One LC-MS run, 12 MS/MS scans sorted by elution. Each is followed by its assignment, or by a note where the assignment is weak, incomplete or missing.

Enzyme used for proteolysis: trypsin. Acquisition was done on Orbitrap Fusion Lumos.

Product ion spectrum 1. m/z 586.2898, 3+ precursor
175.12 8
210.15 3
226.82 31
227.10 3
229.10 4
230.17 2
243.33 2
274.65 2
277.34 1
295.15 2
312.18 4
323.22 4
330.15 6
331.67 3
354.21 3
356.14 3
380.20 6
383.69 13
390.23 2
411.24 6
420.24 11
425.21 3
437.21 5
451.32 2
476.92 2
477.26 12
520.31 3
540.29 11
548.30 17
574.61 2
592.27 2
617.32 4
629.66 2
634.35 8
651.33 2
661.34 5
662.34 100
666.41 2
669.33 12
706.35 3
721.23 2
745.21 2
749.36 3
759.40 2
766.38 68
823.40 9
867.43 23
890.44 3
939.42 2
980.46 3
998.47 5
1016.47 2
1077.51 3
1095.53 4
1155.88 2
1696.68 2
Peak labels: 662.34 is b4 | 766.38 is y6 | 867.43 is y7 | 548.30 is b3 | 383.69 is y6 2+ | 477.26 is b2 | 669.33 is y5 | 540.29 is y4 | 420.24 is b1 | 175.12 is y1 | 634.35 is a4 | 330.15 is internal PMT | 411.24 is y3 | 998.47 is y8 | 229.10 is internal PM | 1095.53 is y9 | 312.18 is y2 | 520.31 is a3 | 890.44 is b6 | 425.21 is y7-H2O 2+ | 227.10 is internal PE | 1077.51 is y9-H2O | 749.36 is y6-NH3 | 980.46 is y8-H2O | 356.14 is internal PEE | 651.33 is y5-H2O | 295.15 is y2-NH3 | 592.27 is internal PEEVH | 759.40 is b5
Matches:
1. (+304.21)-N(+0.98)GANPMTPEEVHR (prob. 0.99)
Molecular formula: C67[13C]7H118N20[15N]2O25S
Monoisotopic mass: 1755.8535 Da
Precursor mass error: -3.4 ppm

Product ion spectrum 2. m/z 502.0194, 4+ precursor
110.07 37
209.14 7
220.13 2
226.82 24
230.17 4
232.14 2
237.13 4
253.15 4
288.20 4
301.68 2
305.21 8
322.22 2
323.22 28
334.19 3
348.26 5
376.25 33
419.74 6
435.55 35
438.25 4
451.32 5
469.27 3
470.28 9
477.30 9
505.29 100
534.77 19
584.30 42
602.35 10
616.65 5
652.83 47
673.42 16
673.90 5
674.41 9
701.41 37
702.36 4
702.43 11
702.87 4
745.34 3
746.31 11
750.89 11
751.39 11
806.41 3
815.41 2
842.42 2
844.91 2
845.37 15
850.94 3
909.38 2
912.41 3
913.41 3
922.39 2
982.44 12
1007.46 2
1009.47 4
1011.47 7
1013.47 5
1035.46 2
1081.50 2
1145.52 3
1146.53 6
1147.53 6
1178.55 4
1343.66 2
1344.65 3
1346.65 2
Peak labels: 505.29 is b2 | 652.83 is y9 2+ | 701.41 is b4 | 376.25 is b1 | 673.42 is a4 | 751.39 is y11 2+ 13C | 750.89 is y11 2+ | 602.35 is b3 | 477.30 is a2 | 305.21 is cleaved tag | 451.32 is y1 | 348.26 is a1 | 702.87 is y10 2+ 13C | 702.36 is y10 2+ | 806.41 is y12-H2O 2+ | 815.41 is y12 2+
Matches:
1. (+304.21)-AEPVAAAEQVM(+15.99)VK(+304.21) plus a calcium ion in place of two protons (+37.947 Da), site not determined (prob. 0.90)
Species: Bdellovibrio bacteriovorus

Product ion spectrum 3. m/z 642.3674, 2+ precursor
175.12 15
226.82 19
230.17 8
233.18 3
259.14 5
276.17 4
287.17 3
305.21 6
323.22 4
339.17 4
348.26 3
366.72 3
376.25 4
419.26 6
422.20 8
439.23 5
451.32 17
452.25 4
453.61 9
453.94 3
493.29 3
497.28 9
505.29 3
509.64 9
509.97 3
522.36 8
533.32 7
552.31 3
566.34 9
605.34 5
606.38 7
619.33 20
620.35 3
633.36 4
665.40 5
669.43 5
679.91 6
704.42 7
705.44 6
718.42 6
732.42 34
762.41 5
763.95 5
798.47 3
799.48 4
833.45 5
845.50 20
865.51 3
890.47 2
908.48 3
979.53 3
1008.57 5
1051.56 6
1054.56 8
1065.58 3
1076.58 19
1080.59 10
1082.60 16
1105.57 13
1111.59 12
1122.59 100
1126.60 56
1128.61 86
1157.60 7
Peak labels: 732.42 is b4 | 845.50 is b5 | 619.33 is b3 | 175.12 is y1 | 422.20 is y3-NH3 | 704.42 is a4 | 305.21 is cleaved tag | 1008.57 is b6 | 665.40 is y5 | 259.14 is y2-NH3 | 762.41 is y6-NH3 | 439.23 is y3 | 276.17 is y2 | 376.25 is b1 | 633.36 is parent-H2O 2+ | 908.48 is y7 | 552.31 is y4 | 505.29 is b2 | 348.26 is a1 | 890.47 is y7-H2O
Matches:
1. (+304.21)-AT(+27.99)NLLYTR (prob. 0.90)
Molecular formula: C51[13C]7H95N13[15N]2O17
Monoisotopic mass: 1282.7206 Da
Precursor mass error: -0.3 ppm

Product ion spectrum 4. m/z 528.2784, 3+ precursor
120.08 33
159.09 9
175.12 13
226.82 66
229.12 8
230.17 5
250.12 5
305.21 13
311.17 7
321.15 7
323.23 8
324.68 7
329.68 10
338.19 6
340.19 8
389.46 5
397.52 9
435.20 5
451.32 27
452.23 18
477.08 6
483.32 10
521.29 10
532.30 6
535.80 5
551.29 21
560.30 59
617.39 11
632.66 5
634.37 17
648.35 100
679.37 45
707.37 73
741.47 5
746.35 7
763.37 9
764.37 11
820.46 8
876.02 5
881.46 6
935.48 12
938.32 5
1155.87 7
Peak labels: 648.35 is y5 | 707.37 is b4 | 560.30 is b3 | 679.37 is a4 | 120.08 is Imm-F | 551.29 is y4 | 452.23 is y3 | 305.21 is cleaved tag | 175.12 is y1 | 935.48 is b6 | 763.37 is y6 | 229.12 is internal LD | 820.46 is b5 | 324.68 is y5 2+ | 311.17 is internal PVN | 746.35 is y6-NH3 | 321.15 is y2-NH3 | 338.19 is y2 | 532.30 is a3 | 435.20 is y3-NH3
Matches:
1. (+304.21)-Q(-17.03)SGFLDPVNYR (prob. 0.70)

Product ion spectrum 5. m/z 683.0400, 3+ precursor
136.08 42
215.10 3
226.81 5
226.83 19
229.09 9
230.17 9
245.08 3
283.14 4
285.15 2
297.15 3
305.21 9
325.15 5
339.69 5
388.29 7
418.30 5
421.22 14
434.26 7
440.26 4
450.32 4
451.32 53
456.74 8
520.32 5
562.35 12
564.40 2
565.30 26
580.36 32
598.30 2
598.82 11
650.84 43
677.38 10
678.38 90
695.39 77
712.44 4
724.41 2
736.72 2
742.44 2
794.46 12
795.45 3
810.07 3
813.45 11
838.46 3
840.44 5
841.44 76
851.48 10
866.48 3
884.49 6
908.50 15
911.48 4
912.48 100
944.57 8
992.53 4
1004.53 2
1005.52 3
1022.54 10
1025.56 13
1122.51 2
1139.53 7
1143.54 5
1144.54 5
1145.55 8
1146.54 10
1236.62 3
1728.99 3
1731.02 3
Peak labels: 912.48 is b5 | 678.38 is b3 | 695.39 is y3 | 841.44 is b4 | 451.32 is y1 | 136.08 is Imm-Y | 580.36 is y2 | 565.30 is b2 | 908.50 is y6 | 1025.56 is b6 | 794.46 is y4 | 562.35 is y2-H2O | 813.45 is a4 | 851.48 is y5 | 1022.54 is y7 | 677.38 is y3-H2O | 305.21 is cleaved tag | 229.09 is internal NGG | 434.26 is b1 | 884.49 is a5 | 1236.62 is b9-NH3 | 1005.52 is y7-NH3 | 245.08 is internal DE | 215.10 is internal VD | 285.15 is internal ING | 1004.53 is y7-H2O
Matches:
1. (+304.21)-T(+27.99)MLYAINGGVDEK(+304.21) (prob. 0.90)
Molecular formula: C78[13C]14H149N17[15N]4O28S
Monoisotopic mass: 2046.0953 Da
Precursor mass error: +1.4 ppm

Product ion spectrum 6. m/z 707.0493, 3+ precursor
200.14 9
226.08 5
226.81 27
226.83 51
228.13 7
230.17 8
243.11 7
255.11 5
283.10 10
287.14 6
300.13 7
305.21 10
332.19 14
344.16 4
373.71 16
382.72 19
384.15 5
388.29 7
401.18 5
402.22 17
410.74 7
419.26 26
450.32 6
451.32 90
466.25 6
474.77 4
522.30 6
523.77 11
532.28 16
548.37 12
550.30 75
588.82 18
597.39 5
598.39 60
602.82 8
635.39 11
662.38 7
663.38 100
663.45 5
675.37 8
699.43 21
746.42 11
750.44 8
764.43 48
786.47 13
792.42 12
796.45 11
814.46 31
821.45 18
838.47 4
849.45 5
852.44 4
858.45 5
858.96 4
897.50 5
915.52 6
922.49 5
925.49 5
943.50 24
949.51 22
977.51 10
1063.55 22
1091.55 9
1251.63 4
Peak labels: 663.38 is b3 | 451.32 is y1 | 550.30 is b2 | 598.39 is y2 | 764.43 is b4 | 814.46 is y4 | 419.26 is b1 | 943.50 is y5 | 949.51 is b6 | 1063.55 is b7 | 699.43 is y3 | 821.45 is b5 | 796.45 is y4-H2O | 635.39 is a3 | 746.42 is b4-H2O | 305.21 is cleaved tag | 200.14 is internal NL-CO | 228.13 is internal NL | 300.13 is internal GQN | 243.11 is internal QN | 522.30 is a2 | 287.14 is internal TGQ | 925.49 is y5-H2O | 401.18 is internal TGQN
Matches:
1. (+304.21)-NMLTGQNLES(+27.99)TFK(+304.21) (prob. 0.90)
Molecular formula: C80[13C]14H153N19[15N]4O29S
Monoisotopic mass: 2118.1276 Da
Precursor mass error: -0.7 ppm
Species: Bdellovibrio bacteriovorus

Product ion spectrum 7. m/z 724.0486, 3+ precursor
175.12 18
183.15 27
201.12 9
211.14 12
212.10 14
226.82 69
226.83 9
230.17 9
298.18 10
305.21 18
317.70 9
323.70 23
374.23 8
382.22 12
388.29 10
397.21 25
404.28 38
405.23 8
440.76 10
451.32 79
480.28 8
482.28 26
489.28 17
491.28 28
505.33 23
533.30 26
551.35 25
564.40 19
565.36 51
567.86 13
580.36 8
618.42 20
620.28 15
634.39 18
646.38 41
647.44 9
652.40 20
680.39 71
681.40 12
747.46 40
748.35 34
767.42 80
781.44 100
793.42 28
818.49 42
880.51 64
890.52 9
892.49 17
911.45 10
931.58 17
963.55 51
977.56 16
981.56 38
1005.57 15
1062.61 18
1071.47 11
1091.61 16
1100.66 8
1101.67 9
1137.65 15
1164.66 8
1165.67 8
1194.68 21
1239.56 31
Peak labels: 818.49 is b5 | 747.46 is b4 | 748.35 is y6 | 1239.56 is y11 | 505.33 is b2 | 618.42 is b3 | 305.21 is cleaved tag | 175.12 is y1 | 931.58 is b6 | 620.28 is y11 2+ | 1071.47 is y9 | 405.23 is y3
Matches:
1. (+304.21)-TVLEALPAAS(+27.99)HPMDVMR (prob. 0.80)

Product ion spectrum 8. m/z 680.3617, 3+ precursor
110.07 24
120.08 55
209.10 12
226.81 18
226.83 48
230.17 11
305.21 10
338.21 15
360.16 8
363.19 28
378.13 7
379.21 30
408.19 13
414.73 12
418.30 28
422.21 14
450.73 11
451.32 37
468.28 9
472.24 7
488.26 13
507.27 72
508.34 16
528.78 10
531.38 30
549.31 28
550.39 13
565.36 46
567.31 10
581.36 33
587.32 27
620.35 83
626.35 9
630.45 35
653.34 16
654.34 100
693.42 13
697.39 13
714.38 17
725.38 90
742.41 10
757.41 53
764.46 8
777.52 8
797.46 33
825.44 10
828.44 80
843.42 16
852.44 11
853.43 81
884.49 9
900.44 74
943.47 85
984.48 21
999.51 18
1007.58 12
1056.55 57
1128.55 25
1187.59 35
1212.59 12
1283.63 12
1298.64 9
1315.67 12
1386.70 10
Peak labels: 654.34 is y10-H2O 2+ | 900.44 is b5 | 120.08 is Imm-F | 565.36 is y3 | 451.32 is y1 | 1128.55 is b7 | 999.51 is b6 | 714.38 is b3 | 508.34 is y2 | 843.42 is b4 | 693.42 is y4 | 305.21 is cleaved tag | 567.31 is b2 | 764.46 is y5
Matches:
1. (+304.21)-S(+27.99)FFEGVEFAQGGK(+304.21) (prob. 0.85)
Molecular formula: C82[13C]14H141N17[15N]4O27
Monoisotopic mass: 2038.0657 Da
Precursor mass error: -1.2 ppm
Species: Bdellovibrio bacteriovorus

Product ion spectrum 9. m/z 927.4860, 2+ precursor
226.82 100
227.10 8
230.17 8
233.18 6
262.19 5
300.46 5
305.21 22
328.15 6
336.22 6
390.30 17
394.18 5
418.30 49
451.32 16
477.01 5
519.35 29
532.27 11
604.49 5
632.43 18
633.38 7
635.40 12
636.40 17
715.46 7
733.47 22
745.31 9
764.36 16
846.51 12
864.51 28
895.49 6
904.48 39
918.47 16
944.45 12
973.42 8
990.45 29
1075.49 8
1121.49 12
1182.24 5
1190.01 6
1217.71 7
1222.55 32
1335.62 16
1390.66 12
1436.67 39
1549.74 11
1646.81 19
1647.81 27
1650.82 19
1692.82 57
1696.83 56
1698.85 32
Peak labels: 418.30 is b1 | 1436.67 is y12 | 1222.55 is y10 | 519.35 is b2 | 990.45 is y8 | 864.51 is b5 | 733.47 is b4 | 305.21 is cleaved tag | 632.43 is b3 | 390.30 is a1 | 1335.62 is y11 | 918.47 is parent-H2O 2+ | 764.36 is y6 | 1121.49 is y9 | 846.51 is b5-H2O | 532.27 is y4 | 973.42 is y8-NH3 | 715.46 is b4-H2O | 328.15 is internal PET
Matches:
1. (+304.21)-LTLTMPETMS(+27.99)IER (prob. 0.80)

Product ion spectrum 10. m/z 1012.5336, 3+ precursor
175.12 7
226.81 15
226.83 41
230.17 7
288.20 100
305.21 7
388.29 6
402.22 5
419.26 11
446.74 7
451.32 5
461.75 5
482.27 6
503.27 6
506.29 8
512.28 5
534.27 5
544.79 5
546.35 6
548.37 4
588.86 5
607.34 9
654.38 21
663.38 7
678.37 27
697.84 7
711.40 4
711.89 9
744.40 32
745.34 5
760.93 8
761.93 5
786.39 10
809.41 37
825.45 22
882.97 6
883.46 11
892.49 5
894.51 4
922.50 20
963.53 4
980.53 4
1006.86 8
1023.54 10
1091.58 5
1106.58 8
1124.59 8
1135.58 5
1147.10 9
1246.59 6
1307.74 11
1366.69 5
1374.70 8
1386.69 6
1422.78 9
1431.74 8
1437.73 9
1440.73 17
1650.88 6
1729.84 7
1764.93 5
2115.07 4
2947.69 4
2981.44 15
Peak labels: 288.20 is y2 | 809.41 is b5 | 744.40 is y6 | 678.37 is b4 | 654.38 is y8 2+ | 922.50 is b6 | 883.46 is y12 2+ 13C | 419.26 is b1 | 1307.74 is y8 | 1023.54 is b7 | 1422.78 is y9 | 607.34 is b3 | 711.89 is y9 2+ | 506.29 is b2 | 1006.86 is parent-NH3 3+ | 1124.59 is b8 | 1374.70 is b19 2+ | 1106.58 is b8-H2O | 305.21 is cleaved tag | 175.12 is y1 | 882.97 is y12 2+ | 1650.88 is y11 | 1764.93 is y12 | 534.27 is y4 | 588.86 is y7 2+ | 894.51 is a6
Matches:
1. (+304.21)-NSTAMLTTFNEVN(+0.98)MK(+304.21)PIMDLR (prob. 0.70)
2. (+304.21)-NSTAMLTTFN(+0.98)EVNMK(+304.21)PIMDLR (prob. 0.30)

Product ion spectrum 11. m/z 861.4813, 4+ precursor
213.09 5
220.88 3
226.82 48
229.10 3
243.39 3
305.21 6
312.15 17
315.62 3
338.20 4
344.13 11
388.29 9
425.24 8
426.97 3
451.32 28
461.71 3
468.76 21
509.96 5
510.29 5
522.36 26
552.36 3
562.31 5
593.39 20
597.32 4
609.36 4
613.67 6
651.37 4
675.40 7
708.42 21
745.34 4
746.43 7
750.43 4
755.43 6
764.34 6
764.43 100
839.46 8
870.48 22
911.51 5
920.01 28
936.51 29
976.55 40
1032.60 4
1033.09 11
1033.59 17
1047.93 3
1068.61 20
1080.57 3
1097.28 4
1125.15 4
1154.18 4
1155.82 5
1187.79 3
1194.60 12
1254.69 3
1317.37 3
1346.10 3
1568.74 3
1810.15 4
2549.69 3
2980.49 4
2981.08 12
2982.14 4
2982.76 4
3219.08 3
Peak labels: 764.43 is b9 2+ | 976.55 is b13 2+ | 936.51 is y6 | 920.01 is b12 2+ | 451.32 is y1 | 522.36 is y2 | 870.48 is b11 2+ | 468.76 is y6 2+ | 708.42 is y4 | 1068.61 is b15 2+ | 593.39 is y3 | 312.15 is internal PDV | 1033.59 is b14 2+ 13C | 1194.60 is y10 | 344.13 is internal PMD | 1033.09 is b14 2+ | 425.24 is internal PDVI | 839.46 is y5 | 746.43 is b5 | 675.40 is b4 | 305.21 is cleaved tag | 755.43 is b9-H2O 2+ | 213.09 is internal PD | 562.31 is b3 | 1125.15 is b16 2+ | 609.36 is internal PDVIIA | 1080.57 is y8 | 229.10 is internal PM
Matches:
1. (+304.21)-GAELAN(+0.98)SFK(+304.21)PDVIIALGGGSPMDAAK(+304.21) (prob. 0.95)
Molecular formula: C135[13C]21H255N31[15N]6O46S
Monoisotopic mass: 3441.8999 Da
Precursor mass error: -1.1 ppm

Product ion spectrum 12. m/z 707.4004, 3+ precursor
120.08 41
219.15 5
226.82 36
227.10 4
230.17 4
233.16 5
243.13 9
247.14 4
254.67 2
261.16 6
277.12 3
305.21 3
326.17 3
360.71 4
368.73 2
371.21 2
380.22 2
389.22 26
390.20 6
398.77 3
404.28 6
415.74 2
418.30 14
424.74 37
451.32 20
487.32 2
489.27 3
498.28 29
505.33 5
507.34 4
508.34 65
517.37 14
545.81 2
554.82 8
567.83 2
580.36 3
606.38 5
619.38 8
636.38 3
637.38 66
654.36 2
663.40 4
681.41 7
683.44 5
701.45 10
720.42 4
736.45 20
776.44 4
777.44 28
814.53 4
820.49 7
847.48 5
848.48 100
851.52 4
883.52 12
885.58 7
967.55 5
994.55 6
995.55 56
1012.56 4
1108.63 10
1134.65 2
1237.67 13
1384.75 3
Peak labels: 848.48 is b7 | 637.38 is y3 | 508.34 is y2 | 995.55 is b8 | 120.08 is Imm-F | 498.28 is y6-NH3 2+ | 777.44 is b6 | 451.32 is y1 | 736.45 is y4 | 418.30 is b1 | 1237.67 is b10 | 883.52 is y5 | 1108.63 is b9 | 243.13 is internal LE | 554.82 is y7-NH3 2+ | 820.49 is a7 | 261.16 is internal FL | 390.20 is internal FLE | 994.55 is y6-H2O | 967.55 is a8 | 233.16 is internal FL-CO | 606.38 is b3 | 219.15 is internal FV-CO | 505.33 is b2 | 720.42 is b5 | 247.14 is internal FV | 663.40 is b4 | 1012.56 is y6 | 489.27 is internal LEFV | 305.21 is cleaved tag | 1384.75 is b11 | 277.12 is internal EF | 254.67 is y2 2+ | 368.73 is y4 2+ | 487.32 is b2-H2O
Matches:
1. (+304.21)-ISTGGGAFLEFVEGK(+304.21) (prob. 0.99)
Molecular formula: C85[13C]14H156N18[15N]4O28
Monoisotopic mass: 2119.1811 Da
Precursor mass error: -0.8 ppm